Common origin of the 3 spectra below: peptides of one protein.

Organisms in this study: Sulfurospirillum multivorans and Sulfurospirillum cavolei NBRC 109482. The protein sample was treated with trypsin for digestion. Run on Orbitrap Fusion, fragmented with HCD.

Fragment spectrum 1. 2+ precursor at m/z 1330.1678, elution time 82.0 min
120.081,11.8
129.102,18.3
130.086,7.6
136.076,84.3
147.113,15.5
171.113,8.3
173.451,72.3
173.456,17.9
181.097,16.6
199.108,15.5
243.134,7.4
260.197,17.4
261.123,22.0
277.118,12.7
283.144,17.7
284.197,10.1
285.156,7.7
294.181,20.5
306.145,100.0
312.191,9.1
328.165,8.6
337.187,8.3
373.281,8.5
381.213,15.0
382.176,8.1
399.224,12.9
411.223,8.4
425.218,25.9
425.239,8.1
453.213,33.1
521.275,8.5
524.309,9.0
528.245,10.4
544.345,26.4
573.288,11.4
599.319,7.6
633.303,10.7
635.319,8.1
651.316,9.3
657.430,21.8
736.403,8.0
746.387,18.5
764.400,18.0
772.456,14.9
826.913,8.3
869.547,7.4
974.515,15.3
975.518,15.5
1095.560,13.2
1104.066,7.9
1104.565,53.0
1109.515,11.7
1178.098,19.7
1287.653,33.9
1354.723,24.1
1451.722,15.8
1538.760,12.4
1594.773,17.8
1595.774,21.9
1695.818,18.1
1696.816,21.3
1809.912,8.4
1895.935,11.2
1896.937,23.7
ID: AAYFPTISLTGSYGQQSDDLGNILK
Certainty: 99%
Close rivals: -
Ion assignments:
120.081,11.8 immonium F
129.102,18.3 y1-H2O
130.086,7.6 y1-NH3
136.076,84.3 immonium Y
147.113,15.5 y1
171.113,8.3 internal LG
173.451,72.3 ?
173.456,17.9 ?
181.097,16.6 internal PT-H2O
199.108,15.5 internal PT
243.134,7.4 ?
260.197,17.4 y2
261.123,22.0 ?
277.118,12.7 ?
283.144,17.7 ?
284.197,10.1 ?
285.156,7.7 internal LGN
294.181,20.5 internal PTI-H2O
306.145,100.0 b3
312.191,9.1 internal PTI
328.165,8.6 ?
337.187,8.3 ?
373.281,8.5 y3
381.213,15.0 ?
382.176,8.1 internal AYF
399.224,12.9 internal PTIS
411.223,8.4 ?
425.218,25.9 a4
425.239,8.1 ?
453.213,33.1 b4
521.275,8.5 ?
524.309,9.0 ?
528.245,10.4 ?
544.345,26.4 y5
573.288,11.4 ?
599.319,7.6 ?
633.303,10.7 b6-H2O
635.319,8.1 ?
651.316,9.3 b6
657.430,21.8 y6
736.403,8.0 a7
746.387,18.5 b7-H2O
764.400,18.0 b7
772.456,14.9 y7
826.913,8.3 ?
869.547,7.4 ?
974.515,15.3 y9
975.518,15.5 y9 M+1
1095.560,13.2 ?
1104.066,7.9 y21^2+
1104.565,53.0 b11-H2O
1109.515,11.7 ?
1178.098,19.7 ?
1287.653,33.9 y12
1354.723,24.1 ?
1451.722,15.8 ?
1538.760,12.4 ?
1594.773,17.8 y15
1595.774,21.9 y15 M+1
1695.818,18.1 y16
1696.816,21.3 y16 M+1
1809.912,8.4 ?
1895.935,11.2 y18
1896.937,23.7 y18 M+1

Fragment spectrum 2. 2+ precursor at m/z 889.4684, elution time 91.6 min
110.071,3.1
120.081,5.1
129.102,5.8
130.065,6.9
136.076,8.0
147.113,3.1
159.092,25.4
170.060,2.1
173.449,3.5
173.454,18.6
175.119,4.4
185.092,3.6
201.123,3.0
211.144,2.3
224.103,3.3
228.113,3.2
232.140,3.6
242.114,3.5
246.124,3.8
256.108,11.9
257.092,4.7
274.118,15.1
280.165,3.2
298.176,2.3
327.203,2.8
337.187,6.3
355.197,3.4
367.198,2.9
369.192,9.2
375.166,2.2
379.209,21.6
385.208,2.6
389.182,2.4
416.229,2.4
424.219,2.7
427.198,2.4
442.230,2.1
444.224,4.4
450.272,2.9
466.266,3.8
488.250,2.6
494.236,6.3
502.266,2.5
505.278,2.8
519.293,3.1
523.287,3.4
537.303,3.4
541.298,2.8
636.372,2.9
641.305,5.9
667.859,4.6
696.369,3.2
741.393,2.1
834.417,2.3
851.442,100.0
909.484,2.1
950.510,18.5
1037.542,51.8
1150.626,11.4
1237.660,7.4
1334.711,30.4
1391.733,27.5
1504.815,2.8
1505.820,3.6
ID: WSLGPSLSVPIFDFGR
Certainty: 99%
Close rivals: -
Ion assignments:
110.071,3.1 ?
120.081,5.1 immonium F
129.102,5.8 ?
130.065,6.9 ?
136.076,8.0 ?
147.113,3.1 ?
159.092,25.4 immonium W
170.060,2.1 ?
173.449,3.5 ?
173.454,18.6 ?
175.119,4.4 y1
185.092,3.6 internal PS
201.123,3.0 internal SL
211.144,2.3 internal PI
224.103,3.3 internal GPS-H2O
228.113,3.2 ?
232.140,3.6 y2
242.114,3.5 internal GPS
246.124,3.8 a2
256.108,11.9 b2-H2O
257.092,4.7 ?
274.118,15.1 b2
280.165,3.2 internal PSL-H2O
298.176,2.3 internal PSL
327.203,2.8 ?
337.187,6.3 ?
355.197,3.4 internal SLGP
367.198,2.9 ?
369.192,9.2 b3-H2O
375.166,2.2 ?
379.209,21.6 y3
385.208,2.6 internal PSLS
389.182,2.4 ?
416.229,2.4 a4
424.219,2.7 ?
427.198,2.4 ?
442.230,2.1 ?
444.224,4.4 b4
450.272,2.9 ?
466.266,3.8 ?
488.250,2.6 ?
494.236,6.3 y4
502.266,2.5 ?
505.278,2.8 ?
519.293,3.1 ?
523.287,3.4 ?
537.303,3.4 ?
541.298,2.8 ?
636.372,2.9 ?
641.305,5.9 y5
667.859,4.6 y12^2+
696.369,3.2 y13^2+
741.393,2.1 b7
834.417,2.3 y7-NH3
851.442,100.0 y7
909.484,2.1 b9-H2O
950.510,18.5 y8
1037.542,51.8 y9
1150.626,11.4 y10
1237.660,7.4 y11
1334.711,30.4 y12
1391.733,27.5 y13
1504.815,2.8 y14
1505.820,3.6 y14 M+1

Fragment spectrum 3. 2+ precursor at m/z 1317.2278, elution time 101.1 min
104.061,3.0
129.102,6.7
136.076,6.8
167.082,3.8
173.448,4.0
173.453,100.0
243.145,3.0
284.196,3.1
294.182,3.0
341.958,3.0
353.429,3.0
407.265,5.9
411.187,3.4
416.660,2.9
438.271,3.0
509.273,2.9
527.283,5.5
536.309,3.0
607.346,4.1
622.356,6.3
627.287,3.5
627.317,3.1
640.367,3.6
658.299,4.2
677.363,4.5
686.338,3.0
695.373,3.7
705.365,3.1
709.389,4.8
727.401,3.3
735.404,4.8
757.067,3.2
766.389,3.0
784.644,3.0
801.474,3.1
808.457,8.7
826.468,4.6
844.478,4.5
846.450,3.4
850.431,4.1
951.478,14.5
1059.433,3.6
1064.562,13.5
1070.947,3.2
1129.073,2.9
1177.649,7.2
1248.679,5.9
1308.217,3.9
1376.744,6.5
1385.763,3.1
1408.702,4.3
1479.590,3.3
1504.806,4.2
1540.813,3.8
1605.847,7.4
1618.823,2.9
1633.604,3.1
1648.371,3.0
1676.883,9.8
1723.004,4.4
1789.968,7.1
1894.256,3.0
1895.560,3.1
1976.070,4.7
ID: GVLSSTLSVIATQQALLTDQAELFK
Certainty: 99%
Close rivals: -
Ion assignments:
104.061,3.0 ?
129.102,6.7 a2
136.076,6.8 ?
167.082,3.8 ?
173.448,4.0 ?
173.453,100.0 ?
243.145,3.0 ?
284.196,3.1 internal VIA
294.182,3.0 y2
341.958,3.0 ?
353.429,3.0 ?
407.265,5.9 y3
411.187,3.4 ?
416.660,2.9 ?
438.271,3.0 ?
509.273,2.9 ?
527.283,5.5 b6-H2O
536.309,3.0 y4
607.346,4.1 y5
622.356,6.3 ?
627.287,3.5 ?
627.317,3.1 ?
640.367,3.6 b7-H2O
658.299,4.2 ?
677.363,4.5 ?
686.338,3.0 ?
695.373,3.7 ?
705.365,3.1 ?
709.389,4.8 ?
727.401,3.3 b8-H2O
735.404,4.8 y6
757.067,3.2 ?
766.389,3.0 ?
784.644,3.0 ?
801.474,3.1 ?
808.457,8.7 ?
826.468,4.6 b9-H2O
844.478,4.5 b9
846.450,3.4 ?
850.431,4.1 y7
951.478,14.5 y8
1059.433,3.6 ?
1064.562,13.5 y9
1070.947,3.2 ?
1129.073,2.9 ?
1177.649,7.2 y10
1248.679,5.9 y11
1308.217,3.9 parent-H2O^2+
1376.744,6.5 y12
1385.763,3.1 b14
1408.702,4.3 ?
1479.590,3.3 ?
1504.806,4.2 y13
1540.813,3.8 ?
1605.847,7.4 y14
1618.823,2.9 ?
1633.604,3.1 ?
1648.371,3.0 ?
1676.883,9.8 y15
1723.004,4.4 ?
1789.968,7.1 y16
1894.256,3.0 ?
1895.560,3.1 ?
1976.070,4.7 y18

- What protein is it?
  RND efflux system, outer membrane lipoprotein CmeC (SMUL_0826, A0AA86AKV1, Sulfurospirillum multivorans).

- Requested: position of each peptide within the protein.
  AAYFPTISLTGSYGQQSDDLGNILK (301-325), WSLGPSLSVPIFDFGR (331-346), GVLSSTLSVIATQQALLTDQAELFK (427-451).

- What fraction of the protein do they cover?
  Residues covered: 66; residues in the protein: 466; coverage: 14%.